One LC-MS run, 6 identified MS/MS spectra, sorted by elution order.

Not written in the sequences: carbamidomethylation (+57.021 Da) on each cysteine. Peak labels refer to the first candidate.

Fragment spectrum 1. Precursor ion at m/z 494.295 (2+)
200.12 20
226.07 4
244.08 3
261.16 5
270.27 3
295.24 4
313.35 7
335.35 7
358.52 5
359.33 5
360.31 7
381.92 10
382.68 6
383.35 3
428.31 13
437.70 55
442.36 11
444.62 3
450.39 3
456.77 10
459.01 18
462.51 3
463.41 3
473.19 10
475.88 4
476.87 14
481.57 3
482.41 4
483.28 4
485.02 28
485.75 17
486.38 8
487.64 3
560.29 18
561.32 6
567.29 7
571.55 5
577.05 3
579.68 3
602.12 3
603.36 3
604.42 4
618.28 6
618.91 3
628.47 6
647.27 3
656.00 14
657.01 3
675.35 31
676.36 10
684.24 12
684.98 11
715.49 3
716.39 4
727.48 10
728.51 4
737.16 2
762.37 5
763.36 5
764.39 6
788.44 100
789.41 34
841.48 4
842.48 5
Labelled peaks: y2 +NK = 261.16, y3 +V = 360.31, y4 +I = 473.19, y5 +S = 560.29, y6 +D = 675.35, y7 +L = 788.44, y8^2+ +K = 459.01, b2 +AK = 200.12, b3 +L = 313.35, b4 +D = 428.31, b6 +SI = 628.47, b7 +V = 727.48, b8 +N = 841.48, y2-NH3 = 244.08, b3-H2O = 295.24, y5 isotope = 561.32, y6 isotope = 676.36, b7 isotope = 728.51, y7 isotope = 789.41
Best hit: AKLDSIVNK (99%)
Modified residues: none; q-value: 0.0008; Observed mass: 986.575 Da

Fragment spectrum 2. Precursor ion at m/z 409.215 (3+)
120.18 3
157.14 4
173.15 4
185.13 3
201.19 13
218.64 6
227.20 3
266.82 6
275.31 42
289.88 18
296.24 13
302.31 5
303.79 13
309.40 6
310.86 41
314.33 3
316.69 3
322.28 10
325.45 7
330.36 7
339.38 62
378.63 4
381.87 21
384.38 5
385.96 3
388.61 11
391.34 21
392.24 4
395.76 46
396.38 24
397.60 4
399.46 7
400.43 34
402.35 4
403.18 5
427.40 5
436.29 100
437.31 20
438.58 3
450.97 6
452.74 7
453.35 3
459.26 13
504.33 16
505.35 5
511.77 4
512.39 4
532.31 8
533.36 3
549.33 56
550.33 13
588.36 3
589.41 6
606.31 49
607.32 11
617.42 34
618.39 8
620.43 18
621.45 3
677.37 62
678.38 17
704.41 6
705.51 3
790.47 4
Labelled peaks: y2 +FR = 322.28, y3 +N = 436.29, y4 +I = 549.33, y4^2+ = 275.31, y5 +A = 620.43, y5^2+ = 310.86, b4 = 402.35, b5 +G = 459.26, b6 +F = 606.31, b6^2+ = 303.79, b7 +A = 677.37, b7^2+ = 339.38, b8 +I = 790.47, b8^2+ = 395.76, b9^2+ +N = 452.74, y1-H2O = 157.14, y4-NH3 = 532.31, b6-H2O = 588.36, imm. F = 120.18, y3 isotope = 437.31, y4-NH3 isotope = 533.36, y4 isotope = 550.33, b6 isotope = 607.32, y5 isotope = 621.45, b7 isotope = 678.38
Best hit: KGSEGFAINFR (99%)
Modified residues: none; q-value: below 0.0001; Observed mass: 1224.623 Da

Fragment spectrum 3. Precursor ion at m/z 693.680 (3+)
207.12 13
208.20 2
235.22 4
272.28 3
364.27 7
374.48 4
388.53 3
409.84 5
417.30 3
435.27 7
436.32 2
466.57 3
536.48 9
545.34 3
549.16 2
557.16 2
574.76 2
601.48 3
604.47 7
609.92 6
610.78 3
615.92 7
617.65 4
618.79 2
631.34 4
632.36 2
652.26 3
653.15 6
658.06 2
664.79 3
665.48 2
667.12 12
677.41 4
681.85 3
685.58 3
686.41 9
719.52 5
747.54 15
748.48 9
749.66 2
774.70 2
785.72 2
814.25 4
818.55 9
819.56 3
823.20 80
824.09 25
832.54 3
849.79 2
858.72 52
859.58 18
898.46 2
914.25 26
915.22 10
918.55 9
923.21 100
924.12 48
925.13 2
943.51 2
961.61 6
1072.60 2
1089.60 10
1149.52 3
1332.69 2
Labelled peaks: y3 +LKK = 388.53, y6 +PFD = 747.54, y6^2+ = 374.48, y7 +A = 818.55, y7^2+ = 409.84, y13^2+ = 774.70, y14^2+ +P = 823.20, y15^2+ +A = 858.72, y16^2+ +E = 923.21, b2 +SF = 235.22, b3 +E = 364.27, b4 +A = 435.27, b10^2+ = 574.76, b11^2+ +I = 631.34, b12 +A = 1332.69, b12^2+ = 667.12, y16-H2O^2+ = 914.25, b4-H2O = 417.30, a2 = 207.12, b4 isotope = 436.32, y6 isotope = 748.48, y7 isotope = 819.56
Best hit: SFEAPEDEKDIAPFDLKK (99%)
Modified residues: none; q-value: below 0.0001; Observed mass: 2078.018 Da

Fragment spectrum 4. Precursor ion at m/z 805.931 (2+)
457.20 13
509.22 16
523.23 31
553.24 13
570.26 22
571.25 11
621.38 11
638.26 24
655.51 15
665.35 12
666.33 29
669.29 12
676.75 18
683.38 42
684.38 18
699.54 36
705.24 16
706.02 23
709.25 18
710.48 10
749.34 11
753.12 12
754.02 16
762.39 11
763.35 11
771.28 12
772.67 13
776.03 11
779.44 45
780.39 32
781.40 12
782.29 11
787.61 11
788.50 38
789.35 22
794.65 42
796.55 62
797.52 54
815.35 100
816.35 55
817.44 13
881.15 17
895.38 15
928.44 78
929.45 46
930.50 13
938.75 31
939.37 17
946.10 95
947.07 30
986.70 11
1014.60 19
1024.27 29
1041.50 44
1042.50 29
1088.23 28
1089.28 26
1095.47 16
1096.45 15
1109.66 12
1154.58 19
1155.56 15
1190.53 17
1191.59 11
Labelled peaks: y5 = 571.25, y7 +PF = 815.35, y8 +I = 928.44, y9 +I = 1041.50, y10 +L = 1154.58, y12^2+ +NE = 699.54, b4 = 457.20, b5 +L = 570.26, b6 +I = 683.38, b6-H2O = 665.35, b6-NH3 = 666.33, b7-NH3 = 779.44, b10-H2O = 1109.66, b5-NH3 or y5-H2O = 553.24, b6 isotope = 684.38, y7 isotope = 816.35, y8 isotope = 929.45, y9 isotope = 1042.50, y10 isotope = 1155.56
Best hit: NVNELIIPFSAEHK (99%)
Modified residues: none; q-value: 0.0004; Protein's organism: Magallana gigas; Observed mass: 1609.847 Da

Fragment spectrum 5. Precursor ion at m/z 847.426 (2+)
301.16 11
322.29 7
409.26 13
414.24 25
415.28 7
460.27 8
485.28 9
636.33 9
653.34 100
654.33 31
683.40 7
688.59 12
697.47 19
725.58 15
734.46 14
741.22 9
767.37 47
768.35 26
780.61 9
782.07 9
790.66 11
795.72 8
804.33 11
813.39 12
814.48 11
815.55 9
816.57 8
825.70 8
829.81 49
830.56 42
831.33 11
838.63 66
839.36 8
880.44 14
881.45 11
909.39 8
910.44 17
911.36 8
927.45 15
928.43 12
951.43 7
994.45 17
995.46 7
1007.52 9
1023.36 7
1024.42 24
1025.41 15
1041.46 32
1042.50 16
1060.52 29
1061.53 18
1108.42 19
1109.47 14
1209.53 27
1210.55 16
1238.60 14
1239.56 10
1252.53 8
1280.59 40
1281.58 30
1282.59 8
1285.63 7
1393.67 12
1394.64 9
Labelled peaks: y2 +FR = 322.29, y3 +S = 409.26, y5 +PF = 653.34, y6 +N = 767.37, y7 +L = 880.44, y8 +N = 994.45, y9 +N = 1108.42, y10 +T = 1209.53, y11 +A = 1280.59, y12 +I = 1393.67, y12^2+ = 697.47, y13^2+ +W = 790.66, b2 +NW = 301.16, b3 +I = 414.24, b4 +A = 485.28, b8 = 927.45, b9 +N = 1041.46, b11 +PF = 1285.63, y5-NH3 = 636.33, b6-NH3 = 683.40, b8-H2O = 909.39, b8-NH3 = 910.44, b9-H2O = 1023.36, b9-NH3 = 1024.42, p-H2O^2+ = 838.63, b3 isotope = 415.28, y5 isotope = 654.33, y6 isotope = 768.35, b8-NH3 isotope = 911.36, y8 isotope = 995.46, b9-NH3 isotope = 1025.41, b9 isotope = 1042.50, y9 isotope = 1109.47, y10 isotope = 1210.55, y11 isotope = 1281.58, y12 isotope = 1394.64
Best hit: NWIATNNLNPFSFR (99%)
Modified residues: none; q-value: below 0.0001; Observed mass: 1692.837 Da

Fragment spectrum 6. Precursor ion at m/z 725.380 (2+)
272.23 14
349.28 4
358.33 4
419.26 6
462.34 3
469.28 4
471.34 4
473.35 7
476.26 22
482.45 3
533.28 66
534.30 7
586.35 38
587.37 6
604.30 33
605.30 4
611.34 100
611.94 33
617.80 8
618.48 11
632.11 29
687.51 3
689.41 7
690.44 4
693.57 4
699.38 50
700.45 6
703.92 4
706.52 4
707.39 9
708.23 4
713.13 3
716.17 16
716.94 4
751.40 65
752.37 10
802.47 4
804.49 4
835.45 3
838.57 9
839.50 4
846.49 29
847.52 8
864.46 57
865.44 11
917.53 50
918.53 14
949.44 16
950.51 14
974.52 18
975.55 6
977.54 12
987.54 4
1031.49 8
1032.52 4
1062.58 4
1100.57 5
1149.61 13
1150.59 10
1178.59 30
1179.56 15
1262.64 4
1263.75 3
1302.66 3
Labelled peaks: y2 +PR = 272.23, y3 +M[+15.9949] = 419.26, y4 +G = 476.26, y5 +G = 533.28, y6 +A = 604.30, y7 +F = 751.40, y8 +I = 864.46, y9 +I = 977.54, y11^2+ +PF = 611.34, b4 = 473.35, b5 +I = 586.35, b6 +I = 699.38, b7 +F = 846.49, b8 +A = 917.53, b9 +G = 974.52, b10 +G = 1031.49, b11 +M[+15.9949] = 1178.59, p-H2O^2+ = 716.17, y5 isotope = 534.30, y6 isotope = 605.30, b6 isotope = 700.45, y7 isotope = 752.37, y8 isotope = 865.44, b8 isotope = 918.53, b9 isotope = 975.55, b10 isotope = 1032.52, b11 isotope = 1179.56
Best hit: LDPFIIFAGGM[+15.9949]PR (99%)
Modified residues: oxidation on M11; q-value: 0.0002; Observed mass: 1448.745 Da

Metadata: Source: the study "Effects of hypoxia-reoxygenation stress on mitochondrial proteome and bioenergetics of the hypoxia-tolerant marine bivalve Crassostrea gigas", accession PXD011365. Sample: Magallana gigas. Sample conditions: material: gill mitochondria; extract: phosphoprotein-enriched mitochondrial proteins. Protein cleavage by trypsin. Fragmented using CID. Fragment masses are of low resolution, good to about 0.5 m/z.